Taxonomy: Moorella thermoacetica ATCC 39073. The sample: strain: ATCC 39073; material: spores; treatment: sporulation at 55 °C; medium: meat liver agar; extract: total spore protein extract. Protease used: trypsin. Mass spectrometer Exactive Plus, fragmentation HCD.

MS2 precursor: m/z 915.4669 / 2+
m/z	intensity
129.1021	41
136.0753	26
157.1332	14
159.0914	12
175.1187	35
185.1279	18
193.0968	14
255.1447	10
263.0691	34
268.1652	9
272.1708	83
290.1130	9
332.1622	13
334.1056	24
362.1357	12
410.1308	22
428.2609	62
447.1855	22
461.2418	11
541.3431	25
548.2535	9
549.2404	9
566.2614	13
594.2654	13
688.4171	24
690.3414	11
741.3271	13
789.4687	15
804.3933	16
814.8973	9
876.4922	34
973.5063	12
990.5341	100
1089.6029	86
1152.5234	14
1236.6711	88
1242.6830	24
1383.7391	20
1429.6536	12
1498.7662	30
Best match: LAM(+15.99)DFFVNSTFIGVPR
Assignment confidence: very high
PTMs: oxidation on M3 | Calculated mass: 1828.9182 Da | Mass error: +0.6 ppm | Share of listed intensity explained: 73%
What each peak is: 157.13 -> a2+; 175.12 -> y1+; 185.13 -> b2+; 255.14 -> y2-NH3+; 263.07 -> int M(+15.99)D; 268.17 -> b3-CH4SO+; 272.17 -> y2+; 332.16 -> b3+; 334.11 -> int AM(+15.99)D; 428.26 -> y4+; 447.19 -> b4+; 541.34 -> y5+; 688.42 -> y6+; 741.33 -> b6+; 814.90 -> y14-NH3++; 876.49 -> y8+; 973.51 -> y9-NH3+; 990.53 -> y9+; 1089.60 -> y10+; 1236.67 -> y11+; 1383.74 -> y12+; 1498.77 -> y13+